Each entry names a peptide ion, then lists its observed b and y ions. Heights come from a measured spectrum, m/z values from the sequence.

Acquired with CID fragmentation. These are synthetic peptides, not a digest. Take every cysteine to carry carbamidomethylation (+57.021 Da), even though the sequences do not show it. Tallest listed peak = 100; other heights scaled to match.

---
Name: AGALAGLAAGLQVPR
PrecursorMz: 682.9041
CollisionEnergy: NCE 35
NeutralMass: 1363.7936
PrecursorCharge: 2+
m_z: [200.103, 272.172, 313.187, 370.724, 371.240, 384.224, 406.243, 441.246, 491.296, 499.299, 554.330, 583.356, 612.383, 618.875, 625.367, 647.385, 669.404, 696.404, 740.441, 753.425, 811.478, 866.509, 924.562, 981.584, 994.568, 1052.621, 1093.636, 1165.705, 1190.689, 1236.742]
intensity: [1, 55, 4, 1, 48, 10, 1, 7, 1, 39, 25, 10, 30, 1, 41, 1, 100, 39, 64, 23, 58, 34, 10, 34, 48, 11, 83, 1, 2, 1]
assignment: ["b3", "y2", "b4", "y7++", "y3", "b5", "y8++", "b6", "y10++", "y4", "b7", "y12++", "y5", "y13++", "b8", "y14++", "y6", "b9", "y7", "b10", "y8", "b11", "y9", "y10", "b12", "y11", "b13", "y12", "b14", "y13"]

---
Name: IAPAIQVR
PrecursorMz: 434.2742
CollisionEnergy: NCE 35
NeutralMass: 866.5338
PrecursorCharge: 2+
m_z: [175.119, 185.128, 274.187, 282.181, 293.687, 342.214, 353.218, 377.732, 402.246, 466.302, 515.330, 586.367, 594.361, 683.420, 693.429, 754.457]
intensity: [1, 3, 1, 1, 1, 100, 1, 2, 1, 1, 1, 1, 1, 12, 1, 1]
assignment: ["y1", "b2", "y2", "b3", "y5++", "y6++", "b4", "y7++", "y3", "b5", "y4", "y5", "b6", "y6", "b7", "y7"]

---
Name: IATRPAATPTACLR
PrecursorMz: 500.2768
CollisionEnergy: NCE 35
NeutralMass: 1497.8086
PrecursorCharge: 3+
m_z: [175.119, 185.128, 224.620, 260.139, 270.169, 286.176, 288.203, 305.687, 310.663, 341.206, 359.189, 391.730, 409.713, 440.256, 442.277, 445.232, 448.234, 490.780, 519.271, 526.298, 529.277, 539.330, 606.314, 607.327, 610.367, 620.318, 657.851, 662.856, 681.404, 693.370, 717.371, 782.452, 818.419, 879.505, 889.456, 960.493, 980.552, 1051.589, 1057.546]
intensity: [1, 4, 1, 1, 1, 1, 1, 1, 1, 2, 100, 55, 6, 2, 1, 1, 4, 7, 7, 3, 1, 1, 1, 1, 1, 8, 24, 1, 7, 3, 27, 44, 1, 1, 1, 1, 1, 1, 1]
assignment: ["y1", "b2", "y3++", "y4++", "b5++", "b3", "y2", "b6++", "y5++", "b7++", "y6++", "b8++", "y7++", "b9++", "b4", "y8++", "y3", "b10++", "y4", "b11++", "y10++", "b5", "b12++", "y11++", "b6", "y5", "y12++", "b13++", "b7", "y13++", "y6", "b8", "y7", "b9", "y8", "y9", "b10", "b11", "y10"]

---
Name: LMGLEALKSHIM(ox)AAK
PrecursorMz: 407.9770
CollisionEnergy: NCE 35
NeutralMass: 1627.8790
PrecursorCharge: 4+
m_z: [145.097, 147.113, 218.150, 229.460, 245.132, 258.471, 275.157, 289.187, 301.169, 302.153, 343.686, 360.867, 387.202, 398.562, 415.237, 428.752, 436.222, 443.252, 451.250, 462.259, 471.253, 494.932, 505.939, 507.792, 540.797, 543.310, 549.307, 597.339, 607.832, 615.317, 664.374, 686.365, 692.884, 706.375, 728.401, 741.894, 758.405, 773.397, 856.496, 901.492, 943.528, 1080.587, 1085.614]
intensity: [1, 1, 3, 1, 10, 1, 1, 1, 1, 1, 1, 1, 1, 1, 1, 1, 1, 1, 2, 66, 1, 1, 100, 2, 1, 7, 1, 1, 1, 1, 1, 1, 4, 1, 1, 1, 1, 1, 1, 1, 1, 1, 1]
assignment: ["y3++", "y1", "y2", "y6+++", "b2", "y7+++", "y5++", "y3", "y8+++", "b3", "y6++", "b10+++", "y7++", "b11+++", "b4", "b8++", "y4", "y12+++", "y8++", "y13+++", "b13+++", "b14+++", "y14+++", "y9++", "b10++", "y10++", "y5", "b11++", "y11++", "b6", "y12++", "y6", "y13++", "b13++", "b7", "b14++", "y14++", "y7", "b8", "y8", "b9", "b10", "y10"]

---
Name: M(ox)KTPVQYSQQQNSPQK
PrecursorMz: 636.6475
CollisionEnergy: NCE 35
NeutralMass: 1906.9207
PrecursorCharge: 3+
m_z: [230.132, 275.171, 276.138, 351.182, 351.186, 372.224, 377.185, 415.212, 432.718, 459.256, 474.238, 476.234, 479.241, 522.757, 540.263, 573.299, 573.307, 604.289, 604.292, 668.318, 668.322, 701.358, 701.365, 717.852, 725.343, 766.379, 768.859, 816.902, 817.386, 829.416, 864.428, 881.415, 951.460, 957.475, 1044.507, 1079.519, 1207.570, 1207.578, 1335.629, 1335.636, 1449.679]
intensity: [1, 3, 7, 13, 13, 52, 10, 6, 32, 44, 2, 18, 12, 34, 31, 48, 48, 100, 100, 56, 56, 61, 61, 1, 67, 15, 97, 12, 12, 37, 20, 55, 10, 17, 15, 7, 9, 9, 1, 1, 1]
assignment: ["y4++", "y2", "b2", "y6++", "b6++", "y3", "b3", "y7++", "b7++", "y4", "b4", "b8++", "y8++", "y9++", "b9++", "y5", "b5", "y10++", "b10++", "y11++", "b11++", "y6", "b6", "y12++", "b12++", "y13++", "b13++", "y14++", "b14++", "y7", "b7", "b15++", "b8", "y8", "y9", "b9", "y10", "b10", "y11", "b11", "b12"]

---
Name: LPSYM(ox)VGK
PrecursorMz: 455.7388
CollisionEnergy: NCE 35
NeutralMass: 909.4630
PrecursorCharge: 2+
m_z: [147.113, 204.134, 211.144, 225.623, 298.176, 303.203, 307.154, 350.670, 399.197, 450.238, 461.239, 608.275, 613.301, 700.333, 707.343, 764.365, 797.386]
intensity: [1, 1, 8, 1, 1, 1, 1, 3, 100, 1, 1, 1, 3, 26, 1, 1, 17]
assignment: ["y1", "y2", "b2", "y4++", "b3", "y3", "y5++", "y6++", "y7++", "y4", "b4", "b5", "y5", "y6", "b6", "b7", "y7"]

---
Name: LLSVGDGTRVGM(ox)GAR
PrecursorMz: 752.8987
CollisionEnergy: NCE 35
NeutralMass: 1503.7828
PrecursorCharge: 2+
m_z: [227.175, 246.156, 303.178, 314.207, 413.276, 432.229, 450.213, 450.251, 460.740, 470.297, 507.234, 518.254, 528.296, 585.324, 596.299, 606.303, 630.324, 639.815, 642.346, 696.357, 743.393, 762.404, 863.452, 899.495, 920.473, 998.563, 1035.500, 1055.584, 1092.521, 1191.590, 1202.620, 1259.641, 1278.622, 1330.678]
intensity: [1, 1, 2, 3, 1, 1, 2, 2, 100, 1, 4, 3, 1, 8, 2, 10, 4, 9, 3, 2, 17, 1, 1, 6, 15, 3, 1, 2, 2, 1, 2, 1, 1, 6]
assignment: ["b2", "y2", "y3", "b3", "b4", "y8++", "y4", "b9++", "y9++", "b5", "y5", "y10++", "b11++", "b6", "y12++", "y6", "b13++", "y13++", "b7", "y14++", "b8", "y7", "y8", "b9", "y9", "b10", "y10", "b11", "y11", "y12", "b12", "b13", "y13", "b14"]

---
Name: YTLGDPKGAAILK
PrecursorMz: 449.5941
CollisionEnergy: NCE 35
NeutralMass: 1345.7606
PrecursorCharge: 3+
m_z: [147.113, 187.144, 260.197, 265.118, 350.739, 373.281, 378.202, 388.203, 399.266, 416.714, 435.224, 452.232, 485.290, 515.355, 541.832, 544.293, 550.251, 572.377, 592.356, 600.835, 647.304, 700.472, 775.398, 797.524, 969.573, 974.494, 1087.578]
intensity: [1, 1, 1, 5, 1, 1, 1, 1, 100, 1, 1, 1, 3, 1, 36, 1, 23, 1, 6, 1, 1, 1, 1, 1, 1, 1, 1]
assignment: ["y1", "y3++", "y2", "b2", "y7++", "y3", "b3", "b7++", "y8++", "b8++", "b4", "b9++", "y10++", "y5", "y11++", "b11++", "b5", "y6", "y12++", "b12++", "b6", "y7", "b7", "y8", "y10", "b10", "b11"]

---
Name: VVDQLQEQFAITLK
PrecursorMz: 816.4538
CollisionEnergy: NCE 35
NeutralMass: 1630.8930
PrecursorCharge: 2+
m_z: [260.197, 314.171, 361.245, 442.230, 474.329, 475.271, 539.301, 545.366, 555.314, 595.843, 659.872, 683.372, 692.434, 717.385, 766.920, 820.493, 940.473, 949.535, 1077.594, 1087.542, 1158.579, 1190.678, 1271.663, 1318.737, 1372.711, 1433.763, 1485.795]
intensity: [6, 4, 81, 9, 37, 4, 1, 29, 27, 1, 11, 17, 31, 40, 3, 3, 16, 56, 100, 20, 36, 38, 95, 6, 11, 21, 7]
assignment: ["y2", "b3", "y3", "b4", "y4", "y8++", "y9++", "y5", "b5", "y10++", "y11++", "b6", "y6", "y12++", "y13++", "y7", "b8", "y8", "y9", "b9", "b10", "y10", "b11", "y11", "b12", "y12", "b13"]

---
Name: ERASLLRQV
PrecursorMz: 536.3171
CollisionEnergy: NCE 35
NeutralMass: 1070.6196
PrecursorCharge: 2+
m_z: [246.145, 258.169, 279.156, 286.151, 314.711, 335.698, 357.188, 358.227, 393.745, 402.246, 413.748, 444.220, 471.796, 477.778, 515.330, 557.304, 628.414, 670.388, 715.446, 786.483, 826.489, 954.548]
intensity: [1, 1, 1, 8, 1, 1, 1, 1, 1, 5, 33, 1, 100, 73, 7, 5, 3, 10, 8, 19, 3, 1]
assignment: ["y2", "y4++", "b5++", "b2", "y5++", "b6++", "b3", "y6++", "y7++", "y3", "b7++", "b4", "y8++", "b8++", "y4", "b5", "y5", "b6", "y6", "y7", "b7", "b8"]

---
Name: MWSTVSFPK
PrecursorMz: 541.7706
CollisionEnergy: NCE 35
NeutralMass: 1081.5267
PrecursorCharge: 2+
m_z: [244.166, 318.127, 383.211, 391.234, 405.159, 476.250, 478.266, 506.207, 577.334, 605.275, 678.382, 692.307, 765.414, 839.376, 936.428, 951.493]
intensity: [4, 38, 1, 6, 4, 3, 9, 2, 7, 3, 9, 2, 100, 1, 1, 15]
assignment: ["y2", "b2", "y7++", "y3", "b3", "y8++", "y4", "b4", "y5", "b5", "y6", "b6", "y7", "b7", "b8", "y8"]

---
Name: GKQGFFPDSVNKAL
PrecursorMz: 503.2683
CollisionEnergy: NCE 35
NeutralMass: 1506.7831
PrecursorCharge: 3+
m_z: [186.106, 186.124, 203.139, 223.142, 259.640, 272.676, 314.182, 316.192, 331.234, 333.174, 371.204, 373.706, 381.700, 422.232, 439.214, 445.277, 482.730, 495.766, 518.272, 532.264, 544.345, 569.301, 589.285, 597.811, 631.377, 653.333, 661.841, 665.341, 688.852, 746.404, 762.393, 843.457, 877.420, 964.452, 990.525, 1063.521, 1137.594, 1177.564]
intensity: [4, 4, 2, 1, 1, 1, 2, 4, 1, 8, 2, 4, 7, 100, 13, 21, 10, 13, 13, 7, 8, 1, 1, 2, 13, 12, 9, 41, 73, 8, 1, 7, 3, 1, 1, 1, 1, 1]
assignment: ["b4++", "b2", "y2", "y4++", "b5++", "y5++", "b3", "y6++", "y3", "b6++", "b4", "y7++", "b7++", "y8++", "b8++", "y4", "b9++", "y9++", "b5", "b10++", "y5", "y10++", "b11++", "y11++", "y6", "b12++", "y12++", "b6", "b13++", "y7", "b7", "y8", "b8", "b9", "y9", "b10", "y10", "b11"]

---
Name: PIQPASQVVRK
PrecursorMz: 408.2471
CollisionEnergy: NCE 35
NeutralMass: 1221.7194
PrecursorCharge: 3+
m_z: [147.113, 152.111, 201.645, 211.144, 251.179, 303.214, 315.208, 339.203, 358.724, 394.243, 402.282, 436.255, 442.769, 501.351, 506.799, 507.293, 538.814, 563.341, 594.325, 629.409, 716.441, 722.383, 787.478, 821.452, 884.531, 920.520]
intensity: [3, 1, 1, 38, 4, 4, 5, 53, 14, 4, 50, 5, 100, 32, 98, 94, 5, 37, 6, 7, 9, 11, 2, 1, 5, 1]
assignment: ["y1", "y2++", "y3++", "b2", "y4++", "y2", "y5++", "b3", "y6++", "y7++", "y3", "b4", "y8++", "y4", "y9++", "b5", "b10++", "y10++", "b6", "y5", "y6", "b7", "y7", "b8", "y8", "b9"]